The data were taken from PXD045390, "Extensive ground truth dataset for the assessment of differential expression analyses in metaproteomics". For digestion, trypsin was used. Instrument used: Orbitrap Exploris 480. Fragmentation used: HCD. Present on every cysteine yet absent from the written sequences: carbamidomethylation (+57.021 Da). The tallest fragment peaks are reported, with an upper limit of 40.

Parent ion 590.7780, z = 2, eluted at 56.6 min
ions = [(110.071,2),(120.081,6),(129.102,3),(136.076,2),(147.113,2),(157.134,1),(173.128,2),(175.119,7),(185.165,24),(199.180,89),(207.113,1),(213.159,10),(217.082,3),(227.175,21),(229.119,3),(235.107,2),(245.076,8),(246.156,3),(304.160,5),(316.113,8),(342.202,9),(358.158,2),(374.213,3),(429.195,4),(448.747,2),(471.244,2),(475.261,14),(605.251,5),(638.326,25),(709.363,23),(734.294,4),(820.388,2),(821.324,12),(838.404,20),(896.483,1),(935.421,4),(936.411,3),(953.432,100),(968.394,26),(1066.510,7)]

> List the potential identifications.
- VIFSEGEDER | 99%

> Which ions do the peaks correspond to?
175.119 [y1 +R]; 304.160 [y2 +E]; 605.251 [y5 +GED]; 734.294 [y6 +E]; 821.324 [y7 +S]; 968.394 [y8 +F]; 213.159 [b2 +VI]; 185.165 [a2]; 316.113 [int EGE]; 120.081 [immonium F]
Probable co-eluting peptide: LIDEAYTQAR (2+, m/z 590.30): 227.175 [b2]; 246.156 [y2]; 342.202 [b3]; 374.213 [y3]; 471.244 [b4]; 475.261 [y4]; 638.326 [y5]; 709.363 [y6]; 838.404 [y7]; 953.432 [y8]; 1066.510 [y9]